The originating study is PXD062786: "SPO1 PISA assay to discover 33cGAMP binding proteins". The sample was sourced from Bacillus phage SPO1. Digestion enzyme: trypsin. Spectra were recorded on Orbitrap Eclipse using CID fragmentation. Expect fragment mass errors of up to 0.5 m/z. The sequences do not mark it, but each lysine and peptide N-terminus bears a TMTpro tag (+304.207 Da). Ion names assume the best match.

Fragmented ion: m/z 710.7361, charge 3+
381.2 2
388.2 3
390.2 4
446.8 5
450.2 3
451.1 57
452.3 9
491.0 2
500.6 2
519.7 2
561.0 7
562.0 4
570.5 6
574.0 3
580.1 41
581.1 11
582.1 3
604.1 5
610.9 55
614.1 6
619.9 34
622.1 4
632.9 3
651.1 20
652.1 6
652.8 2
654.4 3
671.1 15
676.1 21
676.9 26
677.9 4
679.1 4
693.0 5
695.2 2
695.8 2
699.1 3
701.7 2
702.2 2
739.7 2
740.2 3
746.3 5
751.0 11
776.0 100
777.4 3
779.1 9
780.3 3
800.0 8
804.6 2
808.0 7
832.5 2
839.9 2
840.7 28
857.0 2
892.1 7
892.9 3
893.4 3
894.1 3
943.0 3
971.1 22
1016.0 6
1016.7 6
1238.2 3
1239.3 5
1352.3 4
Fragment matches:
| m/z | ion |
|---|---|
| 776.0 | b11^2 |
| 451.1 | y1 |
| 610.9 | y8^2 or b8-H2O^2 |
| 580.1 | y2 |
| 619.9 | b8^2 |
| 676.1 | b9^2 |
| 651.1 | y3 |
| 581.1 | y2 iso1 |
| 779.1 | y4 |
| 452.3 | y1 iso1 |
| 652.1 | y3 iso1 |
| 746.3 | b4 |
| 780.3 | y4 iso1 |
Leading candidate: QEAIYETVLQAEK [99%]
PTMs: only the fixed ones; Chemical formula: C83[13C]14H158N18[15N]4O30; Theoretical neutral mass: 2129.1865 Da; Error: -0.0 ppm; Intensity explained: 58%; Cleavages seen: 6 of 12